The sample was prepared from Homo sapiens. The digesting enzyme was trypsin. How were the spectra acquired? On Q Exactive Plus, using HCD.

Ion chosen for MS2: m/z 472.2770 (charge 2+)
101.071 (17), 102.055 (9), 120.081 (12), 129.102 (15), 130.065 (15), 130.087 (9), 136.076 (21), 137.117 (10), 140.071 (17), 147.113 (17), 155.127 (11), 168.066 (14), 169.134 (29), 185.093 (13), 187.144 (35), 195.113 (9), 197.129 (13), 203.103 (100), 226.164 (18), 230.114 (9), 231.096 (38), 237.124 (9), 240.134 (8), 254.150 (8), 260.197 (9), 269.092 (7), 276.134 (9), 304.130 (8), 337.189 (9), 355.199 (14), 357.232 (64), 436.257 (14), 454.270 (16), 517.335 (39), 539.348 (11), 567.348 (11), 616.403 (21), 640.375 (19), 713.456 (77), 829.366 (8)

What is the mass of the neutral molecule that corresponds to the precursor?
The expression (m/z − 1.00728) × 2 evaluates to 942.539 Da.

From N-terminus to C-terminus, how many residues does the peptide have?
The peptide is 9 residues long.

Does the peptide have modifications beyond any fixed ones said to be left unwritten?
No, nothing to report.

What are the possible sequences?
TEPVGTVLK
Confidence: 99%

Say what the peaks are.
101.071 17 n/a
102.055 9 immonium E
120.081 12 n/a
129.102 15 y1-H2O
130.065 15 n/a
130.087 9 y1-NH3
136.076 21 n/a
137.117 10 n/a
140.071 17 n/a
147.113 17 y1
155.127 11 n/a
168.066 14 n/a
169.134 29 int. PV-CO
185.093 13 n/a
187.144 35 n/a
195.113 9 n/a
197.129 13 int. PV
203.103 100 a2
226.164 18 n/a
230.114 9 n/a
231.096 38 b2
237.124 9 n/a
240.134 8 n/a
254.150 8 int. PVG
260.197 9 y2
269.092 7 n/a
276.134 9 n/a
304.130 8 n/a
337.189 9 n/a
355.199 14 int. PVGT
357.232 64 y7++
436.257 14 n/a
454.270 16 n/a
517.335 39 y5
539.348 11 n/a
567.348 11 int. PVGTVL
616.403 21 y6
640.375 19 n/a
713.456 77 y7
829.366 8 n/a